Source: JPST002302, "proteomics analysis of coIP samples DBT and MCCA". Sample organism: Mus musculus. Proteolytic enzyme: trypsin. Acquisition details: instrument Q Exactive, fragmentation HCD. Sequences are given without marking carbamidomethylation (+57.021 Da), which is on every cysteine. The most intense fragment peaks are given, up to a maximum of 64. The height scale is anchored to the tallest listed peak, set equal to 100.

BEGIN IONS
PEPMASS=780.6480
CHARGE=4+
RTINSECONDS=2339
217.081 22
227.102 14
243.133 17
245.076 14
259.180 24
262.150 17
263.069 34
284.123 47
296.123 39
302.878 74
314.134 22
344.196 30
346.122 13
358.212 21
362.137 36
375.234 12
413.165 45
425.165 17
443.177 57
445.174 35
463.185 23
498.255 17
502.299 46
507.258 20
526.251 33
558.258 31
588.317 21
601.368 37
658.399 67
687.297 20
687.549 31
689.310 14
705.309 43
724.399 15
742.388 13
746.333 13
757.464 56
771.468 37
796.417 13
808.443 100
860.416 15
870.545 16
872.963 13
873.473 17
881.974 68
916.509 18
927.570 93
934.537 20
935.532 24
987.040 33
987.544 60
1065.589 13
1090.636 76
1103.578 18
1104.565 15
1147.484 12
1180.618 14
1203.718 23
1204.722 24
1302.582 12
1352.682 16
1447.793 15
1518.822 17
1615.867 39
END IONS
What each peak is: 601.37 = y5, 658.40 = y6 +G, 757.46 = y7 +V, 870.55 = y8 +I, 927.57 = y9 +G, 1090.64 = y10 +Y, 1203.72 = y11 +L, 1447.79 = y13 +DE, 724.40 = y13++, 1518.82 = y14 +A, 1615.87 = y15 +P, 808.44 = y15++, 881.97 = y16++ +F, 588.32 = y16+++, 987.04 = y18++ +PL, 263.07 = b2 +M(+15.99)D, 362.14 = b3 +V, 463.19 = b4 +T, 705.31 = b6 +IE, 1147.48 = b10, 872.96 = y16-H2O++, 873.47 = y16-NH3++, 445.17 = b4-H2O, 558.26 = b5-H2O, 687.30 = b6-H2O, 217.08 = internal-SE, 227.10 = internal-EP, 243.13 = internal-IE, 245.08 = internal-DE, 284.12 = internal-PAD, 296.12 = internal-EPS-H2O, 314.13 = internal-EPS, 346.12 = internal-SEE, 358.21 = internal-PLF, 413.17 = internal-PADE, 443.18 = internal-EPSE, 526.25 = internal-PADEL, 689.31 = internal-PADELY, 987.54 = y18++ iso1, 1204.72 = y11 iso1
Sequence: M(+15.99)DVTIEPSEEPLFPADELYGIVGANLKR
Confidence in the match: 0.90
Elemental formula: C139H219N33O46S; Theoretical neutral mass: 3118.5533 Da; Matched intensity: 72%; Neutral mass: 3118.563 Da